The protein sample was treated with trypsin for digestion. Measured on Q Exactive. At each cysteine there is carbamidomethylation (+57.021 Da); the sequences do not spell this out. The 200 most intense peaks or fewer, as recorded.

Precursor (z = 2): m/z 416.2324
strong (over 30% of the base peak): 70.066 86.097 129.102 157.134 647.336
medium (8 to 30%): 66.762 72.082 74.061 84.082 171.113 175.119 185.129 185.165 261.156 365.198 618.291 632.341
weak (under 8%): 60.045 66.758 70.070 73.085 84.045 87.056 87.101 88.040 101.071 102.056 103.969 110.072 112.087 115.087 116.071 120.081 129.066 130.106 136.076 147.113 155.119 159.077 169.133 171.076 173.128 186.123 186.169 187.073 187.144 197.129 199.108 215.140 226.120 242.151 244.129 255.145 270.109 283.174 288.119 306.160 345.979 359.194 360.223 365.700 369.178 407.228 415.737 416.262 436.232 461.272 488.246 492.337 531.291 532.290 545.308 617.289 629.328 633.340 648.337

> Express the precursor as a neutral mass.
The m/z less the proton mass (1.00728), all multiplied by 2, is 830.450 Da.

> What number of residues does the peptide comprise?
8 residues long.

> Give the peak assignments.
147.113 is y1; 261.156 is y2; 360.223 is y3; 461.272 is y4; 647.336 is y6; 185.129 is b2; 242.151 is b3; 129.102 is y1-18; 244.129 is y2-17; 629.328 is y6-18; 157.134 is a2; 407.228 is precursor-18^2; 159.077 is internal GE-28; 171.113 is internal LG; 187.073 is internal GE; 270.109 is internal GET-18; 288.119 is internal GET; 72.082 is Imm-V; 74.061 is Imm-T; 84.045 is Imm-E-18; 84.082 is Imm-K-17; 86.097 is Imm-L/I; 87.056 is Imm-N; 102.056 is Imm-E; 73.085 is Imm-V iso1; 87.101 is Imm-L/I iso1; 130.106 is y1-18 iso1; 648.337 is y6 iso1

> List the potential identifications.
{"ALGETVNK": "near certain"}

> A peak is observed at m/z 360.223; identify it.
m/z 360.223 is identified as y3, representing the last 3 residues (VNK), charge 1+.